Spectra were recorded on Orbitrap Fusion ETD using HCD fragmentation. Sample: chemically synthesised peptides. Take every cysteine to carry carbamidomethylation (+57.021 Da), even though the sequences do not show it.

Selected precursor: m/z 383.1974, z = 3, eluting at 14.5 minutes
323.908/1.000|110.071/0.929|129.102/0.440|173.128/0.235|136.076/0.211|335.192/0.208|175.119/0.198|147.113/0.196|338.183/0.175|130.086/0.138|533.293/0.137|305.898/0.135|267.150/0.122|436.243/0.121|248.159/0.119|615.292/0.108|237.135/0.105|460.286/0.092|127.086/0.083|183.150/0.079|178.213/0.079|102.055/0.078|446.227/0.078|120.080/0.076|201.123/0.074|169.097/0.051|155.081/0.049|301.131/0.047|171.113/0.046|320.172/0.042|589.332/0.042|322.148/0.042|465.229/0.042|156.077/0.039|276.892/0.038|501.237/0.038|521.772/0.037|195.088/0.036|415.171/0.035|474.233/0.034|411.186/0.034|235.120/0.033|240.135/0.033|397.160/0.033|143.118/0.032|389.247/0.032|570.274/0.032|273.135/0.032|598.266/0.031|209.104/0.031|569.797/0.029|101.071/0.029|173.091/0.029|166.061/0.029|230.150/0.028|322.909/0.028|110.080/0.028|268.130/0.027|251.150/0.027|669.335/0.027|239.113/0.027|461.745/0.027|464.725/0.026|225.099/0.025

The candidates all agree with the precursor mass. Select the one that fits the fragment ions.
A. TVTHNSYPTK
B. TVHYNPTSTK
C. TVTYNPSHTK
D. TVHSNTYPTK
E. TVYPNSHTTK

B
Matched b and y ions stand at 5 for A, 10 for B, 6 for C, 6 for D and 5 for E.

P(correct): 99%
Identified fragments:
y1: 147.113
y2: 248.159
y3: 335.192
y4: 436.243
y5: 533.293
y5^2+: 267.150
y8^2+: 474.233
b2: 201.123
b3: 338.183
b5: 615.292
y1-H2O: 129.102
y1-NH3: 130.086
y2-H2O: 230.150
y8-H2O^2+: 465.229
b3-H2O: 320.172
b5-NH3: 598.266
a2: 173.128
VH internal: 237.135
HY-CO internal: 273.135
HY internal: 301.131
HYN internal: 415.171
immonium H: 110.071
immonium Y: 136.076